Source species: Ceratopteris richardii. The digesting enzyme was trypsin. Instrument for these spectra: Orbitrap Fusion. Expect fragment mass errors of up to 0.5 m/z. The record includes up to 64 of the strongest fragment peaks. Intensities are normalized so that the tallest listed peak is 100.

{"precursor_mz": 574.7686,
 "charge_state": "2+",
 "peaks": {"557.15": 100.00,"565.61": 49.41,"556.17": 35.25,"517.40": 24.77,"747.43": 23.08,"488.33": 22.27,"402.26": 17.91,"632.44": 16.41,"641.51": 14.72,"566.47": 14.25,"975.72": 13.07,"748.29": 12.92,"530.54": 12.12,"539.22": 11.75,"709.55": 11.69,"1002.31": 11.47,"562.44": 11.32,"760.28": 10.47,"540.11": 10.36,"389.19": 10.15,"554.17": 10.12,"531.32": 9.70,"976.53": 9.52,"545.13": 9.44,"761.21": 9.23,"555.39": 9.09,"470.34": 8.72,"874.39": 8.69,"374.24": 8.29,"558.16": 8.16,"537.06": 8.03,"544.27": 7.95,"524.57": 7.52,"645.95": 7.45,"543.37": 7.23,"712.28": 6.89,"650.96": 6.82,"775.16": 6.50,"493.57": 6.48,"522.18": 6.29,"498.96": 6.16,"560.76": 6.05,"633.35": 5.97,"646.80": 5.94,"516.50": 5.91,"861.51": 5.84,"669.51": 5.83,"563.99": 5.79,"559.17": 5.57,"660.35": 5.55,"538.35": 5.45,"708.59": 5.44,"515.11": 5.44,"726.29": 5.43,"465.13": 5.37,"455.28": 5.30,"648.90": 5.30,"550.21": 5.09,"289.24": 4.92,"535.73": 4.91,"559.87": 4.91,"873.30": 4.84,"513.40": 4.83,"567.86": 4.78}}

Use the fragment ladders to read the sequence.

Since the precursor at m/z 574.7686 has charge 2+, its neutral mass is 1147.523 Da.

y series (read from the C-terminus; start 19.018, water plus a proton):
y(n) 389.19: +370.17 = a gap, left open
y(n) 632.44: +243.25 = a mass that would fit D + K/Q, or E + N, or G + W, or R + S
y(n) 747.43: +114.99 = D
y(n) 975.72: +228.29 = a mass that would fit D + L/I, or E + V, or M + P, or N + N
MH+ minus the last y ion: 172.81 = a gap, left open

For the b series, read from the N-terminus and start from a proton (1.007):
b2 289.24: +288.23 = a mass that would fit C(+57.02) + K/Q
b3 402.26: +113.02 = L/I
b4 517.40: +115.14 = D
b6 760.28: +242.88 = a mass that would fit D + K/Q, or E + N, or G + W, or R + S
b7 873.30: +113.02 = L/I
b8 1002.31: +129.01 = E
Subtracting water and the last b ion from MH+: 128.21 = K/Q

Between the cleavages of b 289.24 and y 975.72, by the precursor mass: 115.42 = D

So far the sequence reads (172.81 Da)DLD(242.88 Da)LE(K/Q), with masses in place of the unread parts. Read L as L or I.

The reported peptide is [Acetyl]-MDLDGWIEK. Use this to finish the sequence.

172.81 = [Acetyl]-M (calculated 173.051)
242.88 = GW (calculated 243.101)
Its calculated mass is 1147.522 Da, and the precursor gives 1147.523.

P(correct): 0.99
Fragment ions: 289.24 = b2, 374.24 = a3, 389.19 = y3, 402.26 = b3, 488.33 = y8++, 517.40 = b4, 556.17 = b5-H2O, 565.61 = p-H2O++, 632.44 = y5, 633.35 = y5 isotope, 747.43 = y6, 748.29 = y6 isotope, 760.28 = b6, 873.30 = b7, 975.72 = y8, 976.53 = y8 isotope, 1002.31 = b8